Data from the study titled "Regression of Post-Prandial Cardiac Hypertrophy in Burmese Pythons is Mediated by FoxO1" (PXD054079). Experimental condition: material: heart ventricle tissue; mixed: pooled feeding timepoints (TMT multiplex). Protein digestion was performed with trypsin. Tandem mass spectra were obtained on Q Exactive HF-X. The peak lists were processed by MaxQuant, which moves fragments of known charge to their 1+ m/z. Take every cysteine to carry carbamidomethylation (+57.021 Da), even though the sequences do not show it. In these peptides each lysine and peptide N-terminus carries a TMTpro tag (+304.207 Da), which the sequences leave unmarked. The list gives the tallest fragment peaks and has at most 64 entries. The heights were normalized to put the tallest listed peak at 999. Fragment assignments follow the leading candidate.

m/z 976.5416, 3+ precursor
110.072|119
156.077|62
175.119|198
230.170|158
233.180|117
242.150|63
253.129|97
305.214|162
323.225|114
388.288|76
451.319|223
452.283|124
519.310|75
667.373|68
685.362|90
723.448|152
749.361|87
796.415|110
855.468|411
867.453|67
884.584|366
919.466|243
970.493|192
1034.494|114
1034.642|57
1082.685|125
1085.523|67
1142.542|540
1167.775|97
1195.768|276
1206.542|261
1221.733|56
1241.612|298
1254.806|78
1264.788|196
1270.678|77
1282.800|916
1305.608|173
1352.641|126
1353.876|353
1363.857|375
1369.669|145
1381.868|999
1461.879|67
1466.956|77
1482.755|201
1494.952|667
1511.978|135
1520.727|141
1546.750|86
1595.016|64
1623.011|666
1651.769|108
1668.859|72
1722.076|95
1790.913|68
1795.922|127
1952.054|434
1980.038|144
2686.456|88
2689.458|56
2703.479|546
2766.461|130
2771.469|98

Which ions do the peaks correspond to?
mz,ion
175.119,y(1)
242.150,internal IQ
305.214,tag ion
452.283,b(1)
685.362,y(6)-CH4SO
749.361,y(6)
855.468,y(8)-CH4SO
884.584,b(2)
919.466,y(8)
970.493,y(9)-CH4SO
1034.494,y(9)
1082.685,b(4)
1085.523,y(10)-CH4SO
1142.542,y(11)-CH4SO
1167.775,a(5)
1195.768,b(5)
1206.542,y(11)
1241.612,y(12)-CH4SO
1254.806,a(6)
1264.788,b(6)-H2O
1282.800,b(6)
1305.608,y(12)
1353.876,a(7)
1363.857,b(7)-H2O
1369.669,y(13)-CH4SO
1381.868,b(7)
1466.956,a(8)
1482.755,y(14)-CH4SO
1494.952,b(8)
1546.750,y(14)
1595.016,a(9)
1623.011,b(9)
1668.859,y(16)-CH4SO
1722.076,b(10)
1980.038,y(19)-CH4SO

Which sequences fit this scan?
FKPTLSVIQVGDDGLGQEM[Oxidation]IR [0.99]

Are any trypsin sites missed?
The peptide contains none.

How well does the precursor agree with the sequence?
Expected m/z 976.5434; deviation -1.8 ppm.

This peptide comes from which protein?
formate--tetrahydrofolate ligase (MTHFD1L, A0A9F2KVD4), residues 97 to 117.